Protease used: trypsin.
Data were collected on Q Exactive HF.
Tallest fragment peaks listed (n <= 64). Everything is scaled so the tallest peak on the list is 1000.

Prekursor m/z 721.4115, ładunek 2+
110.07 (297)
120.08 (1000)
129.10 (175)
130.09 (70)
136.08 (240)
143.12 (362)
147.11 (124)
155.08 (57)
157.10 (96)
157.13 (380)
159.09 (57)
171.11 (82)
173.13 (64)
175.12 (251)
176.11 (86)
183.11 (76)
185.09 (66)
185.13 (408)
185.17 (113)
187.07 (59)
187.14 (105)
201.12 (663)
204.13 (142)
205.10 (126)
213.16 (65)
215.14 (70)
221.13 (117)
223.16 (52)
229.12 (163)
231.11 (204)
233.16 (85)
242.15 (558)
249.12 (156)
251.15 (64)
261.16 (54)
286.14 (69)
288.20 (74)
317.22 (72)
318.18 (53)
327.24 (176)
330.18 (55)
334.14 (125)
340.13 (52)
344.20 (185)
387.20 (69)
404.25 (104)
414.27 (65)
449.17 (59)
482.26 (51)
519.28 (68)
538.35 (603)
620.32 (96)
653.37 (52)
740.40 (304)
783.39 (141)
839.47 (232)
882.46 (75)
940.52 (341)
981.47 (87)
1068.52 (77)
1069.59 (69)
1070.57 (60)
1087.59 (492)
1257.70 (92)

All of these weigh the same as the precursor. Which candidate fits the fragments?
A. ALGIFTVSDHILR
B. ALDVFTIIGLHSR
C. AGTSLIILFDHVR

A.

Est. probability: 0.99
Assigned peaks:
110.07 imm H
120.08 imm F
143.12 LG-CO internal
157.13 a2
171.11 LG internal
173.13 TV-CO internal
175.12 y1
183.11 TV-H2O internal
185.13 b2
201.12 TV internal
221.13 FT-CO internal
223.16 HI-CO internal
231.11 FT-H2O internal
233.16 IF-CO internal
242.15 b3
249.12 FT internal
251.15 HI internal
261.16 IF internal
288.20 y2
318.18 GIF internal
340.13 SDH internal
538.35 y4
653.37 y5
740.40 y6
839.47 y7
940.52 y8
1069.59 y9-H2O
1087.59 y9
1257.70 y11
Probably mixed in: DIFGEVYTDSIGK, 2+, precursor 722.35. Ions: y1 147.11, y2 204.13, b2 229.12, y3 317.22, y4 404.25, y5 519.28, y6 620.32, y7 783.39, y8 882.46, y10 1068.52